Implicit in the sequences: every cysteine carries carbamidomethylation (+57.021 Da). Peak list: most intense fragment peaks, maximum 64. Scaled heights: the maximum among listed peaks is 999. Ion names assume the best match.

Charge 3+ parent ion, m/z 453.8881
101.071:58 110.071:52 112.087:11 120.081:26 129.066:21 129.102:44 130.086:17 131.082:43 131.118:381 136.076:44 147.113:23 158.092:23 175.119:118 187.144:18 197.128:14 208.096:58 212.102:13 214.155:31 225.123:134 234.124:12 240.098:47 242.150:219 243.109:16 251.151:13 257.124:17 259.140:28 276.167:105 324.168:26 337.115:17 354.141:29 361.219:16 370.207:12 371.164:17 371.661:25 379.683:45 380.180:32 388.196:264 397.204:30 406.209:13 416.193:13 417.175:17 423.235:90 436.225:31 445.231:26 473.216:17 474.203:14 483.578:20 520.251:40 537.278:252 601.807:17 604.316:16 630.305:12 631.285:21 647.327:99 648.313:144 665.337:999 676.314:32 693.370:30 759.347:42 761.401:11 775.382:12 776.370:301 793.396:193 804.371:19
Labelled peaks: {"101.07": "Imm-Q", "110.07": "Imm-H", "112.09": "Imm-R-NH3", "158.09": "y1-NH3", "175.12": "y1", "251.15": "b2", "361.22": "y3", "416.19": "y10³⁺"}
Assignment: LHQMDMDKVSR - 0.80

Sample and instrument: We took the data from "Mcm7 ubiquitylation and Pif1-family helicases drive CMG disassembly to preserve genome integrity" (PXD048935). Organism of origin: Saccharomyces cerevisiae. Experimental condition: strain: W303 background; material: cell extract immunoprecipitate; time: mid S-phase; extract: IgG immunoprecipitation, gel lane cut into 40 slices. Proteolysis: trypsin. Instrument: Orbitrap Exploris 480.